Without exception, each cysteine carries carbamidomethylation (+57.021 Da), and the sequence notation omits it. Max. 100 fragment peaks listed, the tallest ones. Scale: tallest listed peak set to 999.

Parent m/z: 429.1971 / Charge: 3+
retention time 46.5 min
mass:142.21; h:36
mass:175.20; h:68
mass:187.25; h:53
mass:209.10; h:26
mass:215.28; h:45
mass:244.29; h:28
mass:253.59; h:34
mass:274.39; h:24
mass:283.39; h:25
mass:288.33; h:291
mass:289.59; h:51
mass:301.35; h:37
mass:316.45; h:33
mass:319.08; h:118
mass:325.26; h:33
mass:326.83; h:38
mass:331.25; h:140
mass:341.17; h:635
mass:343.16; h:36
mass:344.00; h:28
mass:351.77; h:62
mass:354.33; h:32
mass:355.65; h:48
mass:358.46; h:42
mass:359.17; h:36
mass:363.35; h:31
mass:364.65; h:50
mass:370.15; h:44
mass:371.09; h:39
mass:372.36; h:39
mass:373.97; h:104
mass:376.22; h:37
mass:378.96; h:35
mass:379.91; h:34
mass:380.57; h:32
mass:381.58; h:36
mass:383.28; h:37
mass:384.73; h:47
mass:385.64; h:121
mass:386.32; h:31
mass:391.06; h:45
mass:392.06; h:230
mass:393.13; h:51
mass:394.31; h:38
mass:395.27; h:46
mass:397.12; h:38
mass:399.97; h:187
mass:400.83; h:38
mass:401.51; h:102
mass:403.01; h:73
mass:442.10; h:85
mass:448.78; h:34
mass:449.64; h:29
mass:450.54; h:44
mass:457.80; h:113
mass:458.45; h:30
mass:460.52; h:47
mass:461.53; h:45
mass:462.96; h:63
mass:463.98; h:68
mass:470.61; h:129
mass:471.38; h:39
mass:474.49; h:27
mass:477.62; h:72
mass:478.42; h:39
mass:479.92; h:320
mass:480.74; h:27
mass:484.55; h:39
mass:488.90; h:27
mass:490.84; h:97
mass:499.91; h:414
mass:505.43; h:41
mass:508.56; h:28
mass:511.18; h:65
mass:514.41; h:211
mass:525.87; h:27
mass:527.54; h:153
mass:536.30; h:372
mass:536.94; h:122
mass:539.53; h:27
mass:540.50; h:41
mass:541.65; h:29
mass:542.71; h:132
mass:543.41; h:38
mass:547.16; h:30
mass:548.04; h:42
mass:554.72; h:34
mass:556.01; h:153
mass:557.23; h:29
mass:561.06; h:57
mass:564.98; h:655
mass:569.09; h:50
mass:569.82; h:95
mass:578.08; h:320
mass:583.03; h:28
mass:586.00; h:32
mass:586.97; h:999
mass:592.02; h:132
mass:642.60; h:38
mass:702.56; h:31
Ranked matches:
1. ITLPDFTGDLR, carrying a calcium ion in place of two protons (+37.947 Da) at an undetermined site (prob. 0.90)
Source protein: Lipopolysaccharide-binding protein (LBP, P18428)
Protein positions: 57-67
Taxon: Homo sapiens
Measured neutral mass: 1284.569 Da
Fragment matches: y1 175.20; y2 288.33; b8++ or y4-H2O 442.10; y8++ 479.92; b9-H2O++ 490.84; b9++ 499.91; y9++ 536.30; b5 or y10-H2O++ 578.08; y10++ 586.97

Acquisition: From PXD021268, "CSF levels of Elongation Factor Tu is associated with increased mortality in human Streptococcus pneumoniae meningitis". Organism: Homo sapiens. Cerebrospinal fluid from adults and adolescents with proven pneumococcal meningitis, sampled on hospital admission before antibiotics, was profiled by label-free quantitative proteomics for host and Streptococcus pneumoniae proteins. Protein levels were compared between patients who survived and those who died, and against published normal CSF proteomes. Conditions of this sample: material: cerebrospinal fluid; clinical group: pneumococcal meningitis; time: hospital admission, before antibiotics. Digested with trypsin. For these measurements the instrument was LTQ Orbitrap and fragmentation was done by CID. Fragment m/z values are accurate only to about 0.5.